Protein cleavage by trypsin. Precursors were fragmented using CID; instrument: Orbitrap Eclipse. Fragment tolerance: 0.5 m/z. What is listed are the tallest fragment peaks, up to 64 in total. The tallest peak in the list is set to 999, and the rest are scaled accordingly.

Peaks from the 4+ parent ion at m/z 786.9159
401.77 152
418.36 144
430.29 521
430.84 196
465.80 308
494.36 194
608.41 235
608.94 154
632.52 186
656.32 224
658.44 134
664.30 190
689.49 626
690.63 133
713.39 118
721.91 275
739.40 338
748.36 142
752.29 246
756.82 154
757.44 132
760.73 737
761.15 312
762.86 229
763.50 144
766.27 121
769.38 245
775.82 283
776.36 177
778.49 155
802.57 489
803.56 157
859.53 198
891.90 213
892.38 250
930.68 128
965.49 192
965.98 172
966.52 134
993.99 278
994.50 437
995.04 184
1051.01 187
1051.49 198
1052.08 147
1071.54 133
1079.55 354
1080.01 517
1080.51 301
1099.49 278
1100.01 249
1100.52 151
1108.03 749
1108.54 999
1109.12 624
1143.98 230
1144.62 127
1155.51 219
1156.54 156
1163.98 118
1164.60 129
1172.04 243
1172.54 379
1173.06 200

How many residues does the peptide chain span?
The peptide has 28 residues.

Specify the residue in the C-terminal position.
That is arginine (R).

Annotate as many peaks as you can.
| m/z | ion |
|---|---|
| 418.36 | b1 |
| 632.52 | b3 |
| 656.32 | y5 |
| 689.49 | b4 |
| 690.63 | b4 isotope |
| 739.40 | y21^3 or b13^2 |
| 802.57 | b5 |
| 803.56 | b5 isotope |
| 859.53 | b6 |
| 891.90 | y16^2 |
| 930.68 | b7 |
| 965.49 | y17^2 |
| 993.99 | y18^2 |
| 1051.01 | y19^2 |
| 1080.01 | y20^2 |
| 1108.03 | y21^2 |
| 1155.51 | y10 |
| 1156.54 | y10 isotope |
| 1172.54 | y23^2 |

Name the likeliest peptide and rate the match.
(+304.21)-ITLGIGAGGNGFDATALRPSGEEPWTPR (confidence 99%)

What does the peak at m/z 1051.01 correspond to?
The peak at m/z 1051.01 is assigned to y19^2, which represents the last 19 residues (NGFDATALRPSGEEPWTPR), charge 2+.

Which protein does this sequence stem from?
Coenzyme F420-dependent N5,N10-methylene tetrahydromethanopterin reductase-related flavin-dependent oxidoreductase (KY5_3997, A0A291QC36), residues 99 to 126.

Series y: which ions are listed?
y5, y10, y16, y17, y18, y19, y20, y21 and y23.